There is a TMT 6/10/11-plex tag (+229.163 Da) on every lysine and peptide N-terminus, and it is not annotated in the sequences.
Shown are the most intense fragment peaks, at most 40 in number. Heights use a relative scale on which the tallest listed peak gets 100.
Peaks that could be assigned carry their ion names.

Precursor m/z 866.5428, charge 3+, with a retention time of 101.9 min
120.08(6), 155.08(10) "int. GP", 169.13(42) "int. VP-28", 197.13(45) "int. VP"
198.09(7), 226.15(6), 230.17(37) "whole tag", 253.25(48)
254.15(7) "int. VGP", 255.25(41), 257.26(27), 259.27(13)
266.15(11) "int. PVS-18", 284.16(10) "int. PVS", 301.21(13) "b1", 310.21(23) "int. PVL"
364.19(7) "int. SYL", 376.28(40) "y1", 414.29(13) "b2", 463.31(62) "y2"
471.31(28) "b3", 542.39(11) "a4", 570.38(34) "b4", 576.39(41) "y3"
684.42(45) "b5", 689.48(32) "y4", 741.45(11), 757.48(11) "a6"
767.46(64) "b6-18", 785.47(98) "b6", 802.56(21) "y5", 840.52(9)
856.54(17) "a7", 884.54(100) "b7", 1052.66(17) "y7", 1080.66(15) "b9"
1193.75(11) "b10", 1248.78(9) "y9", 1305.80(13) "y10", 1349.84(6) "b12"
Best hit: ALGVNTVPVLVGPVSYLLLSK
Certainty: 0.99
Elemental formula: C117[13C]8H211N25[15N]2O31; Calculated monoisotopic mass: 2596.5973 Da; Backbone bonds with an ion: 17 of 20; Taxon: Pisum sativum; Residues whose order the peaks leave open: P8-V9, P13-V14, S15-Y16

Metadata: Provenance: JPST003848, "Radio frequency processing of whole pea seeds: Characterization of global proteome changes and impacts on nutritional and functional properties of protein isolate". This sample is of Lathyrus oleraceus subsp. oleraceus origin. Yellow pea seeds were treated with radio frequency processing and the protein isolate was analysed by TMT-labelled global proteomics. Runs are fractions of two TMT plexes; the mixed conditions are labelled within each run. Sample details: material: seed protein isolate. Digestion protease: trypsin. The data come from Q Exactive.